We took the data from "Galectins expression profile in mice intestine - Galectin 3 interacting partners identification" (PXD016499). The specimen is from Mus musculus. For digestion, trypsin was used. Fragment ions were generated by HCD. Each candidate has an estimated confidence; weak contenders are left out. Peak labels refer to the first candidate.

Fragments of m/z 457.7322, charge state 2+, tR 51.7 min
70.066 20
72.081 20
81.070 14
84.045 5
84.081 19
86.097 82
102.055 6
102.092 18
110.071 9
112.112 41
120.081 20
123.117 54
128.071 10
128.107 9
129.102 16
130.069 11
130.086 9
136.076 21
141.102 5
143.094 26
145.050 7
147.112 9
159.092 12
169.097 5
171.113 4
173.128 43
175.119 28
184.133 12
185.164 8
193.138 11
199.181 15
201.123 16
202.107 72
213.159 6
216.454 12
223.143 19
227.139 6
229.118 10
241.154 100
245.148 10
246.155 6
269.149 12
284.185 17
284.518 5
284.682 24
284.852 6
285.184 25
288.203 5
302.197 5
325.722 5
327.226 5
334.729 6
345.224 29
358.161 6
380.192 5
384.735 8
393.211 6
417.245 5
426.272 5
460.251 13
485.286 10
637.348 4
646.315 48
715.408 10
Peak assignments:
175.12	y1 +R
288.20	y2 +L
345.22	y3 +G
460.25	y4 +D
646.32	y6 +GE
269.15	b2 +(+26)-EL
128.07	a1
241.15	a2
84.05	immonium E-H2O
86.10	immonium L/I
102.06	immonium E
Top candidate: (+26)-ELGEDGLR
Confidence: 0.75
Runners-up: none found
Measured neutral mass: 913.450 Da